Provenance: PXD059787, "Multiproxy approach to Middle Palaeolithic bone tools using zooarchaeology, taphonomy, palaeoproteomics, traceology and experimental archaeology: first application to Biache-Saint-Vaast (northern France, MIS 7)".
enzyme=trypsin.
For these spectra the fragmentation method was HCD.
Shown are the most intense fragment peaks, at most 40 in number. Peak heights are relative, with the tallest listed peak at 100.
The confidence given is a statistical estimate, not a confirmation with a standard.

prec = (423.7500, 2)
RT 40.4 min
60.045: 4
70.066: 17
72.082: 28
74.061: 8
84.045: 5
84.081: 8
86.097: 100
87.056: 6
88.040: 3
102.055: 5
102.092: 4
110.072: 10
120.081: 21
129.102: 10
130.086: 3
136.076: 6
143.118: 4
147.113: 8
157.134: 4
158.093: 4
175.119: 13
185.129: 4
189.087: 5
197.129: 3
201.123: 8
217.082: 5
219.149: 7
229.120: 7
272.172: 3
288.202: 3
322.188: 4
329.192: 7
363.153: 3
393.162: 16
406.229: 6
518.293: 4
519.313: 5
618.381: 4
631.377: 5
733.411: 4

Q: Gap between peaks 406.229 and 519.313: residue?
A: Peak-to-peak difference 113.084; matches leucine or isoleucine (L/I), residue mass 113.084.

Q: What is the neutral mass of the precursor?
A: The expression (m/z − 1.00728) × 2 evaluates to 845.485 Da.

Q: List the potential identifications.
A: IDVIGTTK
Probability correct: 99%

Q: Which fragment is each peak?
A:
86.10 → Imm-L/I
72.08 → Imm-V
129.10 → y1-H2O
201.12 → a2
74.06 → Imm-T
147.11 → y1
84.08 → Imm-K-NH3
229.12 → b2
406.23 → y4
519.31 → y5
733.41 → y7
618.38 → y6
130.09 → y1-NH3
88.04 → Imm-D

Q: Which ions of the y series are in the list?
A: y1, y4, y5, y6 and y7.